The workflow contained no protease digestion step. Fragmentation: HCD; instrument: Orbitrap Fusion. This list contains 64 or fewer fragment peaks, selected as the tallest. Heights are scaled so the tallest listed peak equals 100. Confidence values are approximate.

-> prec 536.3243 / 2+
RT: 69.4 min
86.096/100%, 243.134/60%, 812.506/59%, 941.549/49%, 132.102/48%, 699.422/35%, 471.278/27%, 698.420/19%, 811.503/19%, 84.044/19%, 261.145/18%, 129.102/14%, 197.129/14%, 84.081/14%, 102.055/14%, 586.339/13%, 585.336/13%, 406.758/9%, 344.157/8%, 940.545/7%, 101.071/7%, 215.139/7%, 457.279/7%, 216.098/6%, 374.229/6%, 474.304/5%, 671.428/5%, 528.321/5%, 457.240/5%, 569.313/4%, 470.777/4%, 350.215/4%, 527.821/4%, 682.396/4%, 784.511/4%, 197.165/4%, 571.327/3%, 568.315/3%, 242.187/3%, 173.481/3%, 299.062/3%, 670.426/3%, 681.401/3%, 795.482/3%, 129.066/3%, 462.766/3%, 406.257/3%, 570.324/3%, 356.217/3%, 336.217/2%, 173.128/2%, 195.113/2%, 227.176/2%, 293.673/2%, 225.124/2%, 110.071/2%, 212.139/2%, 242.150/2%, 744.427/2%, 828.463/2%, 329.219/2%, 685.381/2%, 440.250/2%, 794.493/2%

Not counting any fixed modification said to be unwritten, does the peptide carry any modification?
No reportable modification.

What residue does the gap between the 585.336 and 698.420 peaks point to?
Here the gap is 113.084, a match for leucine or isoleucine (L/I) with its residue mass of 113.084.

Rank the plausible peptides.
KLSQQILEL
Confidence in the match: 0.99
Alternative assignments: -

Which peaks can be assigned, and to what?
84.044 E-H2O immonium, 84.081 K-NH3 immonium, 86.096 L/I immonium, 101.071 Q immonium, 102.055 E immonium, 132.102 y1+, 216.098 int(SQ), 227.176 int(IL), 242.150 int(QI), 242.187 b2+, 243.134 y2-H2O+, 261.145 y2+, 329.219 b3+, 344.157 int(SQQ), 356.217 y3-H2O+, 374.229 y3+, 406.257 b7++, 440.250 b4-NH3+, 457.240 int(LSQQ), 457.279 b4+, 470.777 b8++, 568.315 b5-NH3+, 585.336 b5+, 670.426 a6+, 698.420 b6+, 811.503 b7+, 940.545 b8+

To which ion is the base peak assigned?
The ion at m/z 86.096 is L/I immonium, corresponding to the immonium ion of leucine or isoleucine.